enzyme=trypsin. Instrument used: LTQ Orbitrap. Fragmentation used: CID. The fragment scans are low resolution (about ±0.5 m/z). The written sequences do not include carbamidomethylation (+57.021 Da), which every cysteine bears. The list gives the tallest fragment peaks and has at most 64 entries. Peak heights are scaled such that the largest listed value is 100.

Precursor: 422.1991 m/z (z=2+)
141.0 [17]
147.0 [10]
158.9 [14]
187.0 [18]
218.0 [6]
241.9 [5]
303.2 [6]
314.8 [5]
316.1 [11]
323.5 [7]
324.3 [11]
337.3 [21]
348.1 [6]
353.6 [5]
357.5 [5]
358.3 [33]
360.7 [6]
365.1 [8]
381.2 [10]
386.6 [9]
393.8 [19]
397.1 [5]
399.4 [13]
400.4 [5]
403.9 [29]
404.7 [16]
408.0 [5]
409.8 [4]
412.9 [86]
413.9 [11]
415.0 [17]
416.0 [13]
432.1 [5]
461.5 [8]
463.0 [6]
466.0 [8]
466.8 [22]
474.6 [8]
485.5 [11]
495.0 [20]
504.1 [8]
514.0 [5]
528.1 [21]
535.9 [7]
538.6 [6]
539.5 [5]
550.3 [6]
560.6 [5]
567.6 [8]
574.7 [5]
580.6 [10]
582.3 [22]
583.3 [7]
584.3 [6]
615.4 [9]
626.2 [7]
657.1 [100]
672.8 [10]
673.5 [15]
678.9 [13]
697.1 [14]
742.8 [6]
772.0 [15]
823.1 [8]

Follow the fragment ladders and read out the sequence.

The precursor is at m/z 422.1991, its charge is 2+, and its neutral mass is 842.384 Da.

y series, read from the C-terminus, starting from water plus a proton (19.018):
y1 147.0: +128.0 = K/Q
y2 218.0: +71.0 = A
y3 381.2: +163.2 = Y
y4 528.1: +146.9 = F
y5 657.1: +129.0 = E
y6 772.0: +114.9 = D
Last y ion to whole peptide (MH+): 71.4 = A

In the b series, reading runs from the N-terminus and begins at a proton (1.007):
b? 187.0: +186.0 = possibly W, or A + D, or E + G, or S + V
b? 316.1: +129.1 = E
b? 463.0: +146.9 = F
b? 626.2: +163.2 = Y
b? 697.1: +70.9 = A
What is left from the last b ion to MH+ less water: 128.3 = K/Q

ADEFYAK matches; calculated mass 842.381 Da. Note that the steps do not separate K from Q.

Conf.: very high
Interpreted peaks:
ion	m/z
y1	147.0
a2	158.9
b2	187.0
y2	218.0
b3	316.1
y3	381.2
y6^2	386.6
precursor-18^2	412.9
b4	463.0
y4	528.1
b5	626.2
y5	657.1
b6	697.1
y6	772.0